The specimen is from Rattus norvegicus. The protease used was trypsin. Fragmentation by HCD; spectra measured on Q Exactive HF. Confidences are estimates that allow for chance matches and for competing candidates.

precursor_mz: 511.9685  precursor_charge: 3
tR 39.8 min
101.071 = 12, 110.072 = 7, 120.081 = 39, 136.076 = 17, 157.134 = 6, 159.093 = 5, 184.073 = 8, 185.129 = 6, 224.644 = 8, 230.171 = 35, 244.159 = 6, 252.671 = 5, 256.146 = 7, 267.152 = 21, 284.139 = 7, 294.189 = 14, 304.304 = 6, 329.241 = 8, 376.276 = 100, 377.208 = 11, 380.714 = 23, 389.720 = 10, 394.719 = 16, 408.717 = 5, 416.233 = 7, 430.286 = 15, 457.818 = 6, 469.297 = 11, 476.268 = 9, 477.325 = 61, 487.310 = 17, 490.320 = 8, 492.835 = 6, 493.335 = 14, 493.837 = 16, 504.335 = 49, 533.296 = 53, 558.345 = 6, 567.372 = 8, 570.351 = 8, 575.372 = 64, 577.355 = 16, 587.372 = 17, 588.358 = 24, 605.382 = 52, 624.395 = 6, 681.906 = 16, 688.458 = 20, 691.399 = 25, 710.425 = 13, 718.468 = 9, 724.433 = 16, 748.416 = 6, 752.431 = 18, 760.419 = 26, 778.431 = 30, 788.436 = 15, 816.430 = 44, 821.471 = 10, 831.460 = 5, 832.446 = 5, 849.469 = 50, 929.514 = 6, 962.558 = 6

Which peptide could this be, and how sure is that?
[TMT6plex]-M[Oxidation]VGPWIQTK[TMT6plex]
Confidence: very strong

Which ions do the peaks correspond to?
101.071 imm. Q, 159.093 imm. W, 230.171 tag ion, 294.189 y3-H2O++, 376.276 y1+, 377.208 b1+, 469.297 b3-CH4SO+, 477.325 y2+, 533.296 b3+, 570.351 y8-H2O++, 587.372 y3-H2O+, 588.358 y3-NH3+, 605.382 y3+, 718.468 y4+, 752.431 b5-CH4SO+, 788.436 a5+, 816.430 b5+, 929.514 b6+

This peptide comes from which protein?
Alpha-actinin-4 (Actn4, Q9QXQ0), residues 660 to 668; it is shared, with other genes numbering 3.

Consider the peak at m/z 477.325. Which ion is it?
Ion: y2+. m/z: 477.325. Corresponds to the last 2 residues (TK), charge 1+.

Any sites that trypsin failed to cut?
Zero.